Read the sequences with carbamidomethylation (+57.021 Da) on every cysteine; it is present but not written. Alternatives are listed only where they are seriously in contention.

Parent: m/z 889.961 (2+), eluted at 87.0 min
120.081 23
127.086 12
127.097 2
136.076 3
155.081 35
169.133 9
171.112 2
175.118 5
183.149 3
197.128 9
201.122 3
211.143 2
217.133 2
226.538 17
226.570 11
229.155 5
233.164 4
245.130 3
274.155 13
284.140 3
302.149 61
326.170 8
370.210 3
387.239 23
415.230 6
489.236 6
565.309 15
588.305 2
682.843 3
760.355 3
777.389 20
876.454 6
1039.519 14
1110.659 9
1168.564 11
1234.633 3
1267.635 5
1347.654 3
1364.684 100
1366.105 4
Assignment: GPFIPVEYVPDQYVR
Match probability: 0.99
Runners-up: -
Modified residues: none; Calculated mass: 1777.9039 Da; Explained intensity: 87%; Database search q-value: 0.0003; From protein: Peptide ABC transporter substrate-binding protein (CBS1_06675, A0ABX5QSF3); Residues: 213-227; Taxon: Fervidobacterium changbaicum; Observed mass: 1777.907 Da; Stretches of unproven order: G1-P2, P10-D11, Q12-V14
Ion assignments: y11 1364.684, b3 302.149, b2 155.081, imm F 120.081, a4 387.239, y6 777.389, y4 565.309, y8 1039.519, a3 274.155, a2 127.086, y9 1168.564, internal PV 197.128, internal PV-CO 169.133, internal PVE 326.170, internal PVEY 489.236, y7 876.454, b4 415.230, y10 1267.635, y1 175.118, internal IP-CO 183.149, y11^2 682.843, internal PF 245.130, b3-H2O 284.140, imm Y 136.076, y11-NH3 1347.654, y6-NH3 760.355, internal PF-CO 217.133, internal IP 211.143, internal PVEYV 588.305

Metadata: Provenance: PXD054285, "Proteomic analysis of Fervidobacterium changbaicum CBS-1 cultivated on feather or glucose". Sample species: Fervidobacterium changbaicum. Sample details: strain: CBS-1; genome: CP026721. The protein sample was treated with trypsin for digestion. Mass spectrometer used: Orbitrap Exploris 480.